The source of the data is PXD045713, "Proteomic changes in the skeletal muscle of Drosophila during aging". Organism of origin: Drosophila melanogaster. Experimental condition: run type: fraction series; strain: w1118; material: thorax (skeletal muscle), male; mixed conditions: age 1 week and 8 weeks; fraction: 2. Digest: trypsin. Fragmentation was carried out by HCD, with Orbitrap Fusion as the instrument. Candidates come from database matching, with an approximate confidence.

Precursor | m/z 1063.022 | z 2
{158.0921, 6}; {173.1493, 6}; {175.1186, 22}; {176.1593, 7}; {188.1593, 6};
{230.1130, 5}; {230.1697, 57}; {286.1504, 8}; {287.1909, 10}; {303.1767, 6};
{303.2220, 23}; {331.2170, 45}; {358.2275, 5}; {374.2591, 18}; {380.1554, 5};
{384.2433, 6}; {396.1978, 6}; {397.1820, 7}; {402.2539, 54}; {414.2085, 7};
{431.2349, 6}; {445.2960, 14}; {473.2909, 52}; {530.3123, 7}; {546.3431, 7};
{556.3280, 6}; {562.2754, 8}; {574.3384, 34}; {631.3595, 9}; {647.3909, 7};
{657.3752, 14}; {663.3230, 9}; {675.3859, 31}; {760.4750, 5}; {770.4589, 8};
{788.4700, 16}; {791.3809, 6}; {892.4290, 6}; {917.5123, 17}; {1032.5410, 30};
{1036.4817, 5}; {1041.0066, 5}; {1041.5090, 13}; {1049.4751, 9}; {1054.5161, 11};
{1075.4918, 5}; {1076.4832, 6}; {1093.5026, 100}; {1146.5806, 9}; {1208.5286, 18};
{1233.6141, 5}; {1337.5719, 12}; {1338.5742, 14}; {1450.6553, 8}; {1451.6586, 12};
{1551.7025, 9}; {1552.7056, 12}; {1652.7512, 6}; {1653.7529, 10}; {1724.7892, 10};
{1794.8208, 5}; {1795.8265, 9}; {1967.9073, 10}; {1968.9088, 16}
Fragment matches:
1093.5026 → y10
230.1697 → tag ion
402.2539 → b2
473.2909 → b3
331.2170 → b1
574.3384 → b4
675.3859 → b5
1032.5410 → b8
303.2220 → a1
175.1186 → y1
1208.5286 → y11
374.2591 → a2
917.5123 → b7
788.4700 → b6
657.3752 → b5-H2O
1338.5742 → y12 isotope
445.2960 → a3
1451.6586 → y13 isotope
1552.7056 → y14 isotope
1337.5719 → y12
1054.5161 → p-NH3++
1653.7529 → y15 isotope
663.3230 → y5
1146.5806 → b10
1551.7025 → y14
1795.8265 → y17 isotope
286.1504 → y2-NH3
562.2754 → y4
1450.6553 → y13
770.4589 → b6-H2O
546.3431 → a4
414.2085 → y3-NH3
647.3909 → a5
303.1767 → y2
1652.7512 → y15
1076.4832 → y10-NH3
556.3280 → b4-H2O
158.0921 → y1-NH3
892.4290 → y7
791.3809 → y6
431.2349 → y3
384.2433 → b2-H2O
760.4750 → a6
1036.4817 → y9
1075.4918 → y10-H2O
1233.6141 → b11
1794.8208 → y17
230.1130 → internal TQ
Suggested sequence: [TMT6plex]-TAATTLEDGGSTQTMQQR (very strong, 99%)
Bonds covered: 17 of 17 | Taxon: Drosophila melanogaster | Neutral mass: 2124.029 Da | Order not shown by the fragments: none